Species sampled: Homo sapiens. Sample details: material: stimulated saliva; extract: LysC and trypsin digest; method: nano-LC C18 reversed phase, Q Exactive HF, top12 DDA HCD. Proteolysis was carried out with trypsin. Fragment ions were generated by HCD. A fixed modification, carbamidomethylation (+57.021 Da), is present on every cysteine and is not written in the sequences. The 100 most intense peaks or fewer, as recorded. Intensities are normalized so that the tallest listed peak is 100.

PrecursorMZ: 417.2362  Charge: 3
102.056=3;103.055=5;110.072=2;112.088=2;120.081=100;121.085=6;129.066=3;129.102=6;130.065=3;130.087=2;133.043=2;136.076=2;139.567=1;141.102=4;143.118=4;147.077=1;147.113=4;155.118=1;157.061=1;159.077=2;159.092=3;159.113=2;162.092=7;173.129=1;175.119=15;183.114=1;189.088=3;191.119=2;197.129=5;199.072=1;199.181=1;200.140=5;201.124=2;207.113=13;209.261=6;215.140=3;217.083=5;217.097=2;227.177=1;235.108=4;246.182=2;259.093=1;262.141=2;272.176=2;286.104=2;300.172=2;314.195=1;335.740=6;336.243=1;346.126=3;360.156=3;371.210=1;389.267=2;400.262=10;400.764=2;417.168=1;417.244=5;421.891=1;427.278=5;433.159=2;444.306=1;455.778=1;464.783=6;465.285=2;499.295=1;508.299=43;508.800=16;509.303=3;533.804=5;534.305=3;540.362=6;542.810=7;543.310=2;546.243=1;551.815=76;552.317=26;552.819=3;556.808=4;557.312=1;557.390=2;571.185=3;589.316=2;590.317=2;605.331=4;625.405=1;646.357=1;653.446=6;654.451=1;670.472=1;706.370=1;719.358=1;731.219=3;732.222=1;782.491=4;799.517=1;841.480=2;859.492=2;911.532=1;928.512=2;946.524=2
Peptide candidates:
1) FSSQ(+0.98)ELILRR (prob. 99%)
Modified residues: deamidation on Q4
Monoisotopic mass: 1248.6826 Da
Precursor mass error: +3.3 ppm
Explained intensity: 73%
Neutral mass: 1248.687 Da
Explained peaks:
y1+ +R 175.119
y3+ +LR 444.306
y4+ +I 557.390
y5+ +L 670.472
y5++ 335.740
y6+ +E 799.517
y6++ 400.262
y7++ +Q(+0.98) 464.783
y8++ +S 508.299
y9++ +S 551.815
b2+ +FS 235.108
y2-NH3+ 314.195
y3-NH3+ 427.278
y4-NH3+ 540.362
y5-NH3+ 653.446
y6-NH3+ 782.491
y7-NH3+ 911.532
y7-H2O++ 455.778
y8-H2O++ 499.295
y9-H2O++ 542.810
b2-H2O+ 217.097
a2+ 207.113
int(SQ(+0.98)-CO) 189.088
int(SQ(+0.98)-H2O) 199.072
int(LI-CO) 199.181
int(SQ(+0.98)) 217.083
int(LI) 227.177
int(Q(+0.98)E) 259.093
int(SQ(+0.98)E) 346.126
int(SSQ(+0.98)E) 433.159
Imm-E 102.056
Imm-R-NH3 112.088
Imm-F 120.081
Imm-F M+1 121.085
y5++ M+1 336.243
y6++ M+1 400.764
y7++ M+1 465.285
y8++ M+1 508.800
y8++ M+2 509.303
y9-H2O++ M+1 543.310
y9++ M+1 552.317
y9++ M+2 552.819
y5-NH3+ M+1 654.451